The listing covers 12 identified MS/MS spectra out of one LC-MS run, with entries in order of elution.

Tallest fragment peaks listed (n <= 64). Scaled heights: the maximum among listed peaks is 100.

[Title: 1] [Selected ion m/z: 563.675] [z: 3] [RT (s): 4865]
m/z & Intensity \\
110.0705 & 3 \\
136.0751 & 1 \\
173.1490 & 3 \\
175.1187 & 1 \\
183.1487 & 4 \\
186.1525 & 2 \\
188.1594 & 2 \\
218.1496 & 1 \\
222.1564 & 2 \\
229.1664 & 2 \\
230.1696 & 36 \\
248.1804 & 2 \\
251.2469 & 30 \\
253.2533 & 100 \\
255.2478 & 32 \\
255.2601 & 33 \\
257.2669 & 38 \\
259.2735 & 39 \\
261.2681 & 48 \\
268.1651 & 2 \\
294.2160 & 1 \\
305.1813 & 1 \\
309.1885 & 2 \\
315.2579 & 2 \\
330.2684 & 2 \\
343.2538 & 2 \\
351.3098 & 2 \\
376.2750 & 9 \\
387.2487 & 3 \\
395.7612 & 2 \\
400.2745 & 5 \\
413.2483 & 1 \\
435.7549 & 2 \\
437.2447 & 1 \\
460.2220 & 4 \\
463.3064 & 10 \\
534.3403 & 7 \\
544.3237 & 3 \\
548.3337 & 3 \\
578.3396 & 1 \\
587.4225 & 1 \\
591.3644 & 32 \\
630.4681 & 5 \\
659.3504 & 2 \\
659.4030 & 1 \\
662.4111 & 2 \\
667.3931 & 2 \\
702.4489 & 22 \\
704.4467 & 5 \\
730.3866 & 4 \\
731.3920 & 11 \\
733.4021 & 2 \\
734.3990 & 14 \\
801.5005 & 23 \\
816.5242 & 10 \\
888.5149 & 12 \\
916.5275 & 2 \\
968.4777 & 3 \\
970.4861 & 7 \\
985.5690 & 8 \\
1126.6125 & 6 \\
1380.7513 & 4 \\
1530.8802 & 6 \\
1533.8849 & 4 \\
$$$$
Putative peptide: [TMT6plex]-K[TMT6plex]DADPIGASK[TMT6plex] [99%]
Bonds covered: 9 of 9
Precursor neutral mass: 1688.003 Da
Fragment assignments: 230.1696 -> whole tag | 591.3644 -> y4 | 801.5005 -> y6 | 702.4489 -> b2 | 888.5149 -> b4 | 463.3064 -> y2 | 376.2750 -> y1 | 985.5690 -> b5 | 534.3403 -> y3 | 704.4467 -> y5 | 387.2487 -> b3^2 | 916.5275 -> y7 | 435.7549 -> b4-18^2 | 268.1651 -> int(PIG) | 587.4225 -> b1 | 294.2160 -> b1^2 | 578.3396 -> b7^2

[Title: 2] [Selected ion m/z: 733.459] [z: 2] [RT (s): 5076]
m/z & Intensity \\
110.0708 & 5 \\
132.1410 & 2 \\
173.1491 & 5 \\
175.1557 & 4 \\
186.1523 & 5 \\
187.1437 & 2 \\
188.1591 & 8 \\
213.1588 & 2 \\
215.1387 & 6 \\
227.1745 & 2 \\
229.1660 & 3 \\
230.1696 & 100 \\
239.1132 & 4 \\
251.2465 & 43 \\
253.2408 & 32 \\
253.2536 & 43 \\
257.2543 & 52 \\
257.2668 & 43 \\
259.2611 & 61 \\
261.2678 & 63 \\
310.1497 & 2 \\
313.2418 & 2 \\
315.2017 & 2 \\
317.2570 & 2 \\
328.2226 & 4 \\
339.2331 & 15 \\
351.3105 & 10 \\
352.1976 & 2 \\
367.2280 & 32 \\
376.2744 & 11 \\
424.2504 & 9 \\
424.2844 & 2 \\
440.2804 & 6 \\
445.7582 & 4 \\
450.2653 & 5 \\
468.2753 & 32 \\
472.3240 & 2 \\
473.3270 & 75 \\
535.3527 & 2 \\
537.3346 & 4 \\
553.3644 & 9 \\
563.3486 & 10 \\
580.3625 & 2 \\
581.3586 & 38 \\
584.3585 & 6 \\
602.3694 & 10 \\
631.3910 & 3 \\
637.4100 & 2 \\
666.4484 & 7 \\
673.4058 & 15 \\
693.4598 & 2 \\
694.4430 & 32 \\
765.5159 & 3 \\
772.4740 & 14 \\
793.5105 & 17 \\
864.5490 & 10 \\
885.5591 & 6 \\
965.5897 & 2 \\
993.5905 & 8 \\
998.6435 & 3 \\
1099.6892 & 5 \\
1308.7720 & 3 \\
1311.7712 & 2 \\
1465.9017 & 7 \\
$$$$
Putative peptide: [TMT6plex]-HTLIVAEPK[TMT6plex] [99%]
Bonds covered: 8 of 8
Precursor neutral mass: 1464.903 Da
Fragment assignments: 230.1696 -> whole tag | 473.3270 -> y2 | 581.3586 -> b3 | 367.2280 -> b1 | 468.2753 -> b2 | 694.4430 -> b4 | 793.5105 -> b5 | 673.4058 -> y4 | 339.2331 -> a1 | 772.4740 -> y5 | 376.2744 -> y1 | 864.5490 -> b6 | 563.3486 -> b3-18 | 602.3694 -> y3 | 553.3644 -> a3 | 993.5905 -> b7 | 666.4484 -> a4 | 1465.9017 -> parent | 584.3585 -> y3-18 | 885.5591 -> y6 | 440.2804 -> a2 | 450.2653 -> b2-18 | 110.0708 -> H immonium | 1099.6892 -> y8 | 328.2226 -> int(TLI) | 765.5159 -> a5 | 998.6435 -> y7 | 965.5897 -> a7

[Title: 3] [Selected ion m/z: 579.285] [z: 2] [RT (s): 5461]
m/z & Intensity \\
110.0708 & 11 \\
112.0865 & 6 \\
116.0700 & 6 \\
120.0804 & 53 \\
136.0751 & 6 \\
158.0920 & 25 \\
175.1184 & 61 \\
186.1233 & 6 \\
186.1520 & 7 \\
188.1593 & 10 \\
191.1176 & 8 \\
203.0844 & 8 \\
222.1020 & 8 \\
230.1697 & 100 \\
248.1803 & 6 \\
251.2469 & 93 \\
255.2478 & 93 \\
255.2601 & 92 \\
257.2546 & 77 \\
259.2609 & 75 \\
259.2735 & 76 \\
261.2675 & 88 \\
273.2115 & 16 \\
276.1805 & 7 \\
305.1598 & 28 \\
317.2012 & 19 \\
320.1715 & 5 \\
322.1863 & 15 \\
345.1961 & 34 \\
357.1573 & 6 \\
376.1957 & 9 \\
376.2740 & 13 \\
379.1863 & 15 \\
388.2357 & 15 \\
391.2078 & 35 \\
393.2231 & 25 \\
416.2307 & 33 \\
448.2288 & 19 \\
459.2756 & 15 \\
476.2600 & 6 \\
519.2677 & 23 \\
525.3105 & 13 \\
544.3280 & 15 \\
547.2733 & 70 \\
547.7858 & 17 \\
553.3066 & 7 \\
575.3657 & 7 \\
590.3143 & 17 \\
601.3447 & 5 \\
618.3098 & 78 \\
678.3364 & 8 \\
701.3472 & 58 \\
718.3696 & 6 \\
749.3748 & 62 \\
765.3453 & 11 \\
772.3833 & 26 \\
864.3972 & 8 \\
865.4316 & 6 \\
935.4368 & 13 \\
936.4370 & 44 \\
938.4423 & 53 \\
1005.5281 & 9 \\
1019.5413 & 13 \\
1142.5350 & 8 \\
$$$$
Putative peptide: [TMT6plex]-DAMAM[Oxidation]AFR [99%]
Bonds covered: 7 of 7
Precursor neutral mass: 1156.555 Da
Fragment assignments: 230.1697 -> whole tag | 618.3098 -> b4 | 547.2733 -> b3 | 749.3748 -> y7-64 | 175.1184 -> y1 | 701.3472 -> b5-64 | 120.0804 -> F immonium | 345.1961 -> b1 | 416.2307 -> b2 | 305.1598 -> y2-17 | 772.3833 -> b6-64 | 158.0920 -> y1-17 | 393.2231 -> y3 | 317.2012 -> a1 | 590.3143 -> a4 | 322.1863 -> y2 | 388.2357 -> a2 | 765.3453 -> b5 | 376.1957 -> y3-17 | 678.3364 -> y6-64 | 112.0865 -> R-17 immonium | 476.2600 -> y4-64

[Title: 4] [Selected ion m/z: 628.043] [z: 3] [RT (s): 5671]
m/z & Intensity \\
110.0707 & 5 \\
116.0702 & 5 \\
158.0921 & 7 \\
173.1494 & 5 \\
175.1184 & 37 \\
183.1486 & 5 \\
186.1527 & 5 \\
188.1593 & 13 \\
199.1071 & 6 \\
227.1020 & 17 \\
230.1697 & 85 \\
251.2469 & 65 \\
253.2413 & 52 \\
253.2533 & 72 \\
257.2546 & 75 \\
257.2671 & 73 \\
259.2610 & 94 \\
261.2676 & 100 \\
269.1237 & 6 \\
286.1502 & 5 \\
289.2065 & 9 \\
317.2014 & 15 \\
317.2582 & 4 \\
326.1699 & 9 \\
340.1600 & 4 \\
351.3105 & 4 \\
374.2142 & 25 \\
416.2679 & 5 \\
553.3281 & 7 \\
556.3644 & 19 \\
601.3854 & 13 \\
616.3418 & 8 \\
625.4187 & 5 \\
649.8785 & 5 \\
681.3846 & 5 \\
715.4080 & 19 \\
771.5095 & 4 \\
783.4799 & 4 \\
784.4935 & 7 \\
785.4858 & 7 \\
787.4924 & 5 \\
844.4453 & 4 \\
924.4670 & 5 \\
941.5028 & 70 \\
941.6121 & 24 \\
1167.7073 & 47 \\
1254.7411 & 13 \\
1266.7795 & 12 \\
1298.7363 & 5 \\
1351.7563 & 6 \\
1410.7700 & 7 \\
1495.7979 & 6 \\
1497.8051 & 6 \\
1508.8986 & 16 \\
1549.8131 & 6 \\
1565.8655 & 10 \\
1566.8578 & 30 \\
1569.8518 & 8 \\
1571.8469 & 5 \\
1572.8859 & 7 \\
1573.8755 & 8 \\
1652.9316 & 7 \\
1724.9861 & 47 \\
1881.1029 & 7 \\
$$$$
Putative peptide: [TMT6plex]-SGPIK[TMT6plex]PEVLEAQR [99%]
Bonds covered: 8 of 12
Precursor neutral mass: 1881.107 Da
Fragment assignments: 230.1697 -> whole tag | 941.5028 -> y8 | 1167.7073 -> b7 | 175.1184 -> y1 | 374.2142 -> y3 | 941.6121 -> b5 | 715.4080 -> y6 | 1508.8986 -> b10 | 317.2014 -> b1 | 1266.7795 -> b8 | 326.1699 -> int(PEV) | 289.2065 -> a1 | 616.3418 -> y5 | 158.0921 -> y1-17 | 649.8785 -> y9^2 | 625.4187 -> int(GPIK[TMT6plex]) | 286.1502 -> y2-17 | 924.4670 -> y8-17 | 844.4453 -> y7

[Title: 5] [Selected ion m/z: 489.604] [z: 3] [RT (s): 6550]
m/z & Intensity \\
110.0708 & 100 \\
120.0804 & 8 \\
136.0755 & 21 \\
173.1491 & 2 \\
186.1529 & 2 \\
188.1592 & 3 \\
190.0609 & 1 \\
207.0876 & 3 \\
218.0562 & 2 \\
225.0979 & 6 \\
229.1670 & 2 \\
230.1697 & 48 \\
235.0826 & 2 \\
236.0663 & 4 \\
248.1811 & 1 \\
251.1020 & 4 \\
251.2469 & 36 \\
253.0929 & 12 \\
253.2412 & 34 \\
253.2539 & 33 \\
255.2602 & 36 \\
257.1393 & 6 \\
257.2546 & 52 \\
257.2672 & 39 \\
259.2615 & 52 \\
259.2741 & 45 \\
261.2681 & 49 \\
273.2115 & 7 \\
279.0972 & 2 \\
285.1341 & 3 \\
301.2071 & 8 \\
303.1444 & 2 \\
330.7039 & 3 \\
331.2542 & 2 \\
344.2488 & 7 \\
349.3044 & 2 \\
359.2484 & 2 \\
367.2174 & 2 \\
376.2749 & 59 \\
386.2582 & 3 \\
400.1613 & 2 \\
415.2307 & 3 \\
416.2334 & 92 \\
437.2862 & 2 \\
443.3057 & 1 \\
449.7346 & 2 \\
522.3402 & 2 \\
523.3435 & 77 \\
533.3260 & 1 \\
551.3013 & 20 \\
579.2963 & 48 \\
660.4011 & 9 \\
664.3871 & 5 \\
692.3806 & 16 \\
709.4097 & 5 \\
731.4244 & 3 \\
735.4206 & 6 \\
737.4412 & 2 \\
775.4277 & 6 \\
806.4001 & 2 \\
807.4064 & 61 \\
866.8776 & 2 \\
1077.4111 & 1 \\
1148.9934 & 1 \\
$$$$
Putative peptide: [TMT6plex]-ADYLDHFK[TMT6plex] [99%]
Bonds covered: 7 of 7
Precursor neutral mass: 1465.790 Da
Fragment assignments: 110.0708 -> H immonium | 416.2334 -> b2 | 523.3435 -> y2 | 807.4064 -> b5 | 376.2749 -> y1 | 579.2963 -> b3 | 230.1697 -> whole tag | 136.0755 -> Y immonium | 551.3013 -> a3 | 692.3806 -> b4 | 253.0929 -> int(DH) | 660.4011 -> y3 | 301.2071 -> b1 | 120.0804 -> F immonium | 273.2115 -> a1 | 225.0979 -> int(DH-28) | 257.1393 -> int(HF-28) | 775.4277 -> y4 | 664.3871 -> a4 | 251.1020 -> int(DY-28) | 285.1341 -> int(HF) | 330.7039 -> y3^2 | 359.2484 -> y1-17 | 400.1613 -> int(DHF) | 279.0972 -> int(DY)

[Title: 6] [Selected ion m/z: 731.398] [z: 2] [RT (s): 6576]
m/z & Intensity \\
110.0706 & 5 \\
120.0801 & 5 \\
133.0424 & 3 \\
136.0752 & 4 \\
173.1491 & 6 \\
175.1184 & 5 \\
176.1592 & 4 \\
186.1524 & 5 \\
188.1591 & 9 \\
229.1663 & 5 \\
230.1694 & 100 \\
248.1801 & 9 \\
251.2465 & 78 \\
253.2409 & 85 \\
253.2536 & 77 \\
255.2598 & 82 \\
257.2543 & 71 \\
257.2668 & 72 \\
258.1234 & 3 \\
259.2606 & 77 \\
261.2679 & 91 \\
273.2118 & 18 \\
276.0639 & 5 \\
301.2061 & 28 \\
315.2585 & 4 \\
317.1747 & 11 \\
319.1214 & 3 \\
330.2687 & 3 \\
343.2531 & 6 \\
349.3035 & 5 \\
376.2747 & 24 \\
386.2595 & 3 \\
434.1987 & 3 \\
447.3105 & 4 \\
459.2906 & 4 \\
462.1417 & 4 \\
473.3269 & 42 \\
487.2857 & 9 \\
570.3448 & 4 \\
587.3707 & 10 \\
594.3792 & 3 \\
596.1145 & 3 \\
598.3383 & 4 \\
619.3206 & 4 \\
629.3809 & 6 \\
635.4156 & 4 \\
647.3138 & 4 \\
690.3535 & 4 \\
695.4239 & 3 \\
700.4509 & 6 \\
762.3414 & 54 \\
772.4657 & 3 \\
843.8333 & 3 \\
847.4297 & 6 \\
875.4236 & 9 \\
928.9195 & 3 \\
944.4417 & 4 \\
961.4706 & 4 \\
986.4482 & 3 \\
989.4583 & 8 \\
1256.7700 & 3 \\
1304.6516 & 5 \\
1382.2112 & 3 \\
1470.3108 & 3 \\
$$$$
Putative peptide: [TMT6plex]-AWC[Carbamidomethyl]DINPK[TMT6plex] [99%]
Bonds covered: 7 of 7
Precursor neutral mass: 1460.781 Da
Fragment assignments: 230.1694 -> whole tag | 762.3414 -> b4 | 473.3269 -> y2 | 301.2061 -> b1 | 376.2747 -> y1 | 273.2118 -> a1 | 587.3707 -> y3 | 875.4236 -> b5 | 487.2857 -> b2 | 989.4583 -> b6 | 847.4297 -> a5 | 700.4509 -> y4 | 647.3138 -> b3 | 619.3206 -> a3 | 570.3448 -> y3-17 | 459.2906 -> a2 | 961.4706 -> a6 | 133.0424 -> C(cam) immonium

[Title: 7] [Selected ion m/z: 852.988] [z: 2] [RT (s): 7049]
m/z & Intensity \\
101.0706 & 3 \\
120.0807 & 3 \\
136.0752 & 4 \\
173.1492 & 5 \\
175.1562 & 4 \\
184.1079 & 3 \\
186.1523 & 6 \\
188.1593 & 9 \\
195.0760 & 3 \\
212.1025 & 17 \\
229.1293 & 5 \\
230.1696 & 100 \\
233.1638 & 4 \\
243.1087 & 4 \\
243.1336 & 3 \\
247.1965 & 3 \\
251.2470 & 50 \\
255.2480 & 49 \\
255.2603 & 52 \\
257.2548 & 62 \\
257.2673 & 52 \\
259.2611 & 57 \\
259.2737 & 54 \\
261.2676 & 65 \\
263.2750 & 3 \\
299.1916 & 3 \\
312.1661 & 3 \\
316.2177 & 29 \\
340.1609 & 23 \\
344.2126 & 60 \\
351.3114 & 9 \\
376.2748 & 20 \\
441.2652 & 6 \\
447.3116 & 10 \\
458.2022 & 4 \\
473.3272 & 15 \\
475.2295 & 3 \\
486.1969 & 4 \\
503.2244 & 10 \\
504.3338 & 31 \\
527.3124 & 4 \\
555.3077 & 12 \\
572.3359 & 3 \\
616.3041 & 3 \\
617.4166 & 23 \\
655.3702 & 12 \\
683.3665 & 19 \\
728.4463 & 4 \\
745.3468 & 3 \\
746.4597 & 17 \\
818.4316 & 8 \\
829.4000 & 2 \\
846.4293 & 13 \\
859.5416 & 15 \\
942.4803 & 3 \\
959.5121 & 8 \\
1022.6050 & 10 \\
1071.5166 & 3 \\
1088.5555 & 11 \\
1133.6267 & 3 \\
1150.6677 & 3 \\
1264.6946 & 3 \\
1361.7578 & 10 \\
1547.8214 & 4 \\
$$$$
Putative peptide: [TMT6plex]-NPNQYLELGAK[TMT6plex] [99%]
Bonds covered: 10 of 10
Precursor neutral mass: 1703.961 Da
Fragment assignments: 230.1696 -> whole tag | 344.2126 -> b1 | 504.3338 -> y3 | 316.2177 -> a1 | 340.1609 -> int(PNQ) | 617.4166 -> y4 | 376.2748 -> y1 | 683.3665 -> b4 | 746.4597 -> y5 | 859.5416 -> y6 | 846.4293 -> b5 | 555.3077 -> b3 | 655.3702 -> a4 | 1088.5555 -> b7 | 1361.7578 -> y10 | 1022.6050 -> y7 | 447.3116 -> y2 | 503.2244 -> int(PNQY) | 959.5121 -> b6 | 818.4316 -> a5 | 441.2652 -> b2 | 136.0752 -> Y immonium | 527.3124 -> a3 | 728.4463 -> y5-18 | 1150.6677 -> y8 | 616.3041 -> int(PNQYL) | 942.4803 -> b6-17 | 101.0706 -> Q immonium | 745.3468 -> int(PNQYLE) | 829.4000 -> b5-17

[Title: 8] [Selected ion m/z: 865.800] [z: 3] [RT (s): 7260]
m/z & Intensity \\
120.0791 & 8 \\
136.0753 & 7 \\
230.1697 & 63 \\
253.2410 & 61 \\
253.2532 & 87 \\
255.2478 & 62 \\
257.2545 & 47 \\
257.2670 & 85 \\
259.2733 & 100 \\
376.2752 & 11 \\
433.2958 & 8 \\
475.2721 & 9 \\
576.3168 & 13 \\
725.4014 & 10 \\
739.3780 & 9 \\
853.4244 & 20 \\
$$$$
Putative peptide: [TMT6plex]-SGTTYNFVGIEK[TMT6plex]DEYGK[TMT6plex] [90%]
Bonds covered: 7 of 16
Precursor neutral mass: 2594.378 Da
Fragment assignments: 230.1697 -> whole tag | 853.4244 -> b6 | 576.3168 -> b4 | 376.2752 -> y1 | 725.4014 -> y4 | 739.3780 -> b5 | 475.2721 -> b3 | 433.2958 -> y2 | 120.0791 -> F immonium | 136.0753 -> Y immonium

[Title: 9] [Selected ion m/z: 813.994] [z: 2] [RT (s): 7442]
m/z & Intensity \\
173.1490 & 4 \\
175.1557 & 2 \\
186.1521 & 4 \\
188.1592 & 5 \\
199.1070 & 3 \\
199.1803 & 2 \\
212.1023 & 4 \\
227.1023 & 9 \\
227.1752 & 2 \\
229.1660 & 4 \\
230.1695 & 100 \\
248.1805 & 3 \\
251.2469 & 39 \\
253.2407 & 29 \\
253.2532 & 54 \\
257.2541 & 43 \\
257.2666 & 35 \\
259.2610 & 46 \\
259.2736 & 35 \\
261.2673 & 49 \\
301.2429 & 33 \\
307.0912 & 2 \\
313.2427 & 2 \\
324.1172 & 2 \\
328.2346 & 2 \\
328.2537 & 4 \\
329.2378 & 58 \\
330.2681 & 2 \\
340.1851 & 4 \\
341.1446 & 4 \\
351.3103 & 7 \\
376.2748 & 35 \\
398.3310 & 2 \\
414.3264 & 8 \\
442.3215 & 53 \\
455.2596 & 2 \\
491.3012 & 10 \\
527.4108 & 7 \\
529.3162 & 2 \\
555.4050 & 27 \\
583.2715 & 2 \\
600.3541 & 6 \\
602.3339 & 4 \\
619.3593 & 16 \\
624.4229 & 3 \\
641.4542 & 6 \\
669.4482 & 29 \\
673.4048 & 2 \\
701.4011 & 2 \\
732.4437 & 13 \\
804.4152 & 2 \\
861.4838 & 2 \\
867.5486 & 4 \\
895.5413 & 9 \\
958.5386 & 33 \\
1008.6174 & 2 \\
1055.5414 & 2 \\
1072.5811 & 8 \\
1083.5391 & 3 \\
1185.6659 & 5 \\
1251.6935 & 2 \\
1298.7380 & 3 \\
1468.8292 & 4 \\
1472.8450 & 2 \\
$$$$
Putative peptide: [TMT6plex]-VLLNPEIQDK[TMT6plex] [99%]
Bonds covered: 9 of 9
Precursor neutral mass: 1625.973 Da
Fragment assignments: 230.1695 -> whole tag | 329.2378 -> b1 | 442.3215 -> b2 | 376.2748 -> y1 | 301.2429 -> a1 | 958.5386 -> y6 | 669.4482 -> b4 | 555.4050 -> b3 | 619.3593 -> y3 | 732.4437 -> y4 | 491.3012 -> y2 | 895.5413 -> b6 | 1072.5811 -> y7 | 414.3264 -> a2 | 527.4108 -> a3 | 641.4542 -> a4 | 1185.6659 -> y8 | 340.1851 -> int(PEI) | 341.1446 -> int(NPE) | 867.5486 -> a6 | 602.3339 -> y3-17 | 1298.7380 -> y9 | 583.2715 -> int(PEIQD) | 1008.6174 -> b7 | 861.4838 -> y5

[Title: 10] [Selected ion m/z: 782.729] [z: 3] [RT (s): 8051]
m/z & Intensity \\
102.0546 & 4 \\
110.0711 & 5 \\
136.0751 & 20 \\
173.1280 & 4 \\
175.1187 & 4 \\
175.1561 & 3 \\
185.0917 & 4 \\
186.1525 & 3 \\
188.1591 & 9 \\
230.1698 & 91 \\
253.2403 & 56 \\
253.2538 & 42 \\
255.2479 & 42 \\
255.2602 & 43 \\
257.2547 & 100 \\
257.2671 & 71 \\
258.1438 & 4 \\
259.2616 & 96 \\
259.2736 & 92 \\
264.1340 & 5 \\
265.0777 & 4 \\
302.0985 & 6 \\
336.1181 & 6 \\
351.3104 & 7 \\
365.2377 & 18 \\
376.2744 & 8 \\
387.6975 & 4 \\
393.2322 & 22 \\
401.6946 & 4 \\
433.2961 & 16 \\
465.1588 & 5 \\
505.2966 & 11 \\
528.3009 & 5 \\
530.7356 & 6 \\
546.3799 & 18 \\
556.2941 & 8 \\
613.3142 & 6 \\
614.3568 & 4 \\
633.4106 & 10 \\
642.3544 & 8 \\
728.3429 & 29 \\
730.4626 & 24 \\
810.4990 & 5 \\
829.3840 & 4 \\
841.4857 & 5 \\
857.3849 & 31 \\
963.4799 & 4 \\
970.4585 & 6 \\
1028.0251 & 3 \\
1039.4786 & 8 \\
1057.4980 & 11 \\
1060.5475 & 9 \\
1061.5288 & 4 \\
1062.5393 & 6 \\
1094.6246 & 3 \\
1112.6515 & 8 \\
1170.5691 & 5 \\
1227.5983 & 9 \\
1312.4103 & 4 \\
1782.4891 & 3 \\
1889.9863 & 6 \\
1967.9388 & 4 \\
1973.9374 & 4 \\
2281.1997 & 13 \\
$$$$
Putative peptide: [TMT6plex]-FGAHC[Carbamidomethyl]EELLPSC[Carbamidomethyl]SVLLER [90%]
Bonds covered: 7 of 17
Precursor neutral mass: 2345.165 Da
Fragment assignments: 230.1698 -> whole tag | 505.2966 -> b3 | 1060.5475 -> y9 | 642.3544 -> b4 | 530.7356 -> b7^2 | 110.0711 -> H immonium | 175.1187 -> y1 | 401.6946 -> b5^2 | 963.4799 -> y8 | 614.3568 -> a4 | 102.0546 -> E immonium

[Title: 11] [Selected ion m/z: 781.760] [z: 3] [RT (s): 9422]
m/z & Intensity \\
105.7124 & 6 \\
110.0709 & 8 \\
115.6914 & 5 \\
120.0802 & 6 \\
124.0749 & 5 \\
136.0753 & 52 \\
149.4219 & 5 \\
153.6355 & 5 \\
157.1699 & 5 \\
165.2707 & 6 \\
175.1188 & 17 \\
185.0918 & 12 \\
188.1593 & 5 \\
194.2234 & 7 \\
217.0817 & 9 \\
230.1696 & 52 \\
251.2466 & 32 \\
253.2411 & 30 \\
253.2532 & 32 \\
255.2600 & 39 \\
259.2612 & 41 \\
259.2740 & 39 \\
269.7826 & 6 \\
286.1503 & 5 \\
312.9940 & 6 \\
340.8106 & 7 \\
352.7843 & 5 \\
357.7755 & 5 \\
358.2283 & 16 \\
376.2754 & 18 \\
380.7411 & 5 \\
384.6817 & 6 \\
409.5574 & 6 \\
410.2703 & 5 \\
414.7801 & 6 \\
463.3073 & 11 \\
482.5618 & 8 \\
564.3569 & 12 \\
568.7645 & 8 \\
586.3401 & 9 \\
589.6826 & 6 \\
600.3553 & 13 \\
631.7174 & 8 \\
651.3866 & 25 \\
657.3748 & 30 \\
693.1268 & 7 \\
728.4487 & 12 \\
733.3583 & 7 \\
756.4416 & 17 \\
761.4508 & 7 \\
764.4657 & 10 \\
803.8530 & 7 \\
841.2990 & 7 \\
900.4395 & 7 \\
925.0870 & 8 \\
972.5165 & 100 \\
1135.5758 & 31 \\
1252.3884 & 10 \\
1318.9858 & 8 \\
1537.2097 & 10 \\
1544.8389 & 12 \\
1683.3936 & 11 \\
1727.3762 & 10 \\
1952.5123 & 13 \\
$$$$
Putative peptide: [TMT6plex]-QIEGVTDYLTTEISTSK[TMT6plex] [99%]
Bonds covered: 11 of 16
Precursor neutral mass: 2342.258 Da
Fragment assignments: 972.5165 -> b7 | 136.0753 -> Y immonium | 230.1696 -> whole tag | 1135.5758 -> b8 | 657.3748 -> b4 | 651.3866 -> y4 | 376.2754 -> y1 | 756.4416 -> b5 | 358.2283 -> b1 | 600.3553 -> b3 | 728.4487 -> a5 | 564.3569 -> y3 | 463.3073 -> y2 | 764.4657 -> y5

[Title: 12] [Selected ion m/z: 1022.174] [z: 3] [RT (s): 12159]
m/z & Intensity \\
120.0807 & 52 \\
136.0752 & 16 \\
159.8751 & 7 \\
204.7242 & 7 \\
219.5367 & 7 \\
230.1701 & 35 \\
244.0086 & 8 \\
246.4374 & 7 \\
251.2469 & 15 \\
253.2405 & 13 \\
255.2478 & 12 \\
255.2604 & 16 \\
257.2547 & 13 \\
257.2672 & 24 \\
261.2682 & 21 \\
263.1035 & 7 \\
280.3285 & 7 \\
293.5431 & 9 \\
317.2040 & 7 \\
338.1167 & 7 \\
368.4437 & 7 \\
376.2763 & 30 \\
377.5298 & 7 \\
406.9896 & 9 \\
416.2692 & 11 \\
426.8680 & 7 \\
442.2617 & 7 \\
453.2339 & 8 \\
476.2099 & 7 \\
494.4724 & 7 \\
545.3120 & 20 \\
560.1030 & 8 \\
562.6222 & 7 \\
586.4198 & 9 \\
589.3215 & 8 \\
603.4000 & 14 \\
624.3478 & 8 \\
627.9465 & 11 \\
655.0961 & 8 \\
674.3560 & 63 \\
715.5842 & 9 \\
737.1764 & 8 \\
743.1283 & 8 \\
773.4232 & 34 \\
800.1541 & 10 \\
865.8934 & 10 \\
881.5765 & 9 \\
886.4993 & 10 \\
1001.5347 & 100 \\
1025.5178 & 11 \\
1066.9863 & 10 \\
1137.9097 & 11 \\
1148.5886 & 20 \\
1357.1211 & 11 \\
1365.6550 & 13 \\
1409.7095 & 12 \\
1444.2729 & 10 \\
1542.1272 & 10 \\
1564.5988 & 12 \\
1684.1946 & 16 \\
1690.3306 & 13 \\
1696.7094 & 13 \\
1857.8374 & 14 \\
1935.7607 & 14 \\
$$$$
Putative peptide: [TMT6plex]-SVEEVLDFFNVGEESGYTDDQVK[TMT6plex] [99%]
Bonds covered: 11 of 22
Precursor neutral mass: 3063.500 Da
Fragment assignments: 1001.5347 -> b7 | 674.3560 -> b4 | 120.0807 -> F immonium | 230.1701 -> whole tag | 773.4232 -> b5 | 376.2763 -> y1 | 1148.5886 -> b8 | 545.3120 -> b3 | 136.0752 -> Y immonium | 603.4000 -> y3 | 1365.6550 -> y22-18^2 | 1409.7095 -> b10 | 416.2692 -> b2 | 886.4993 -> b6 | 317.2040 -> b1 | 263.1035 -> int(DF)

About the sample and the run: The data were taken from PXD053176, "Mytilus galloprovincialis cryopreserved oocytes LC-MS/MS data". The sample originates from Mytilus galloprovincialis. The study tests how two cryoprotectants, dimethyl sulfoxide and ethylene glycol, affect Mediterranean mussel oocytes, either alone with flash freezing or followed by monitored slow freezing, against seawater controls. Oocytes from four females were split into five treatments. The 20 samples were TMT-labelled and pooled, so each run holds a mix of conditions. Protein extraction, acetone precipitation, TCEP reduction, iodoacetamide alkylation, trypsin digestion, TMT10plex labelling, multiplexing and pre-fractionation into 8 fractions; LC-ESI-MS/MS on an LTQ Orbitrap Elite. Experimental condition: material: oocytes; multiplexed conditions: seawater control, DMSO 1.5 M, ethylene glycol 1.5 M, each cryoprotectant with flash freezing or monitored slow freezing; fraction: 5. The proteins were cleaved with trypsin. Mass spectrometer: LTQ Orbitrap Elite.